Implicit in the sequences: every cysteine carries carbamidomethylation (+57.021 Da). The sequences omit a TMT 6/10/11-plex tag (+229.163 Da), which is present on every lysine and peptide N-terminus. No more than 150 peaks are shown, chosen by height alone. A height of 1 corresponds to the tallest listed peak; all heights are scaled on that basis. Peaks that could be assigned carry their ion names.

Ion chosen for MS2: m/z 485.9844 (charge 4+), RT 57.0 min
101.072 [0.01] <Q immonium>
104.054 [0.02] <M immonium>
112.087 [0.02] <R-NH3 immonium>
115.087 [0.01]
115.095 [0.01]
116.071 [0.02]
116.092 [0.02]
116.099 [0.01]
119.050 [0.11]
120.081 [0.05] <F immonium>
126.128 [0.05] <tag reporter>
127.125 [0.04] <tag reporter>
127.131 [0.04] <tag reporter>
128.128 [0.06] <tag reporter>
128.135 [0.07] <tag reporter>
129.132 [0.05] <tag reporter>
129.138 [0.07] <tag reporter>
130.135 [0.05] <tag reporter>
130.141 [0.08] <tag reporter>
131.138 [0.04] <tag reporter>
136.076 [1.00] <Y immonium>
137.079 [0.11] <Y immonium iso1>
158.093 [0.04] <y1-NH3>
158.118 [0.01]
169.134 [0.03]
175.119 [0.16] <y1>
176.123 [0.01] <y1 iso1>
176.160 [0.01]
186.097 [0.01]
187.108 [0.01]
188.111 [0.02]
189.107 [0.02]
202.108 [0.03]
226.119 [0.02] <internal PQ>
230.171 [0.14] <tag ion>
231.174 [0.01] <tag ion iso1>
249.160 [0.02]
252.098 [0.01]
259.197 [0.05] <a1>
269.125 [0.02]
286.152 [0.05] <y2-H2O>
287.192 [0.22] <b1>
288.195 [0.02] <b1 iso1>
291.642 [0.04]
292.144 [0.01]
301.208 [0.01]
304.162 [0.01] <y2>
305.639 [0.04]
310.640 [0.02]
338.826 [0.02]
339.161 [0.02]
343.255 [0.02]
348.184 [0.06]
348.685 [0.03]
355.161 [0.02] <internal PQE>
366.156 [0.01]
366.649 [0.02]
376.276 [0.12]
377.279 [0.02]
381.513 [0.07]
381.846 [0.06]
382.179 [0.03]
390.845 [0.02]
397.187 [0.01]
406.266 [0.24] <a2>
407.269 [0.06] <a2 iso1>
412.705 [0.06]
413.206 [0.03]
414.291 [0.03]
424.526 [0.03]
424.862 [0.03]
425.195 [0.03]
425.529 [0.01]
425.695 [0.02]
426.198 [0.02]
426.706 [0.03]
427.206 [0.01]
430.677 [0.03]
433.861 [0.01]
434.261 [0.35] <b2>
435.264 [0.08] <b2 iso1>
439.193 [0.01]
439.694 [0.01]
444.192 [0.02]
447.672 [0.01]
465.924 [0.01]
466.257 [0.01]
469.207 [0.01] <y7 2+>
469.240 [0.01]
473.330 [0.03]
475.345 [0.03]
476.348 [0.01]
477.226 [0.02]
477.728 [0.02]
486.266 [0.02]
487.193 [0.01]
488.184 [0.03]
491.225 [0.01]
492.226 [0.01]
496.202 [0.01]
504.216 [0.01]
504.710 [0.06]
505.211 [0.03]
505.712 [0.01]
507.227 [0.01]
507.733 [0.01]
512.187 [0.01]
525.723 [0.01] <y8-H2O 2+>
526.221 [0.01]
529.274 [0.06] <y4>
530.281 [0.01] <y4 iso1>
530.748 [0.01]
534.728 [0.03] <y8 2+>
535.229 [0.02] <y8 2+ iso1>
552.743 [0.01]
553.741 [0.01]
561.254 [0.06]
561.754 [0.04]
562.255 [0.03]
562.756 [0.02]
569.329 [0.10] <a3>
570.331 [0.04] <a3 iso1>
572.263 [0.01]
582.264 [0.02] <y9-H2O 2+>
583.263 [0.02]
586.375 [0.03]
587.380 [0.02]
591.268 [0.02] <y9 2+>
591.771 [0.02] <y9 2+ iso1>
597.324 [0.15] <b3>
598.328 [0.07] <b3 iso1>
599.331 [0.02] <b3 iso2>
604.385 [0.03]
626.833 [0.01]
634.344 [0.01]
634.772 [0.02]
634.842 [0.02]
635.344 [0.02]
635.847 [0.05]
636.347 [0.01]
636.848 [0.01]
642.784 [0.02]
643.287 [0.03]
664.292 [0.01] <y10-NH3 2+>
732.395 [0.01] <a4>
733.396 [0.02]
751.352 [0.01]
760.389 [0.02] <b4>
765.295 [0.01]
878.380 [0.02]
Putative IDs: {"GFYYLMQELPQER plus a calcium ion in place of two protons (+37.947 Da), site not determined": 0.90}
Taxon: Mus musculus
Observed mass: 1939.908 Da

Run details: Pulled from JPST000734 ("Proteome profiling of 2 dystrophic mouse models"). The analysed material came from Mus musculus. Conditions of this sample: strain: C57BL/6 background; material: tibialis anterior muscle; health: mixed: healthy and Duchenne muscular dystrophy models; time: 16 weeks of age; multiplexed genotypes: wild type, mdx, mdx52 (3 mice each); fraction: IEF fraction 56. The proteins had been digested by trypsin. Tandem mass spectra were obtained on Q Exactive by means of HCD fragmentation.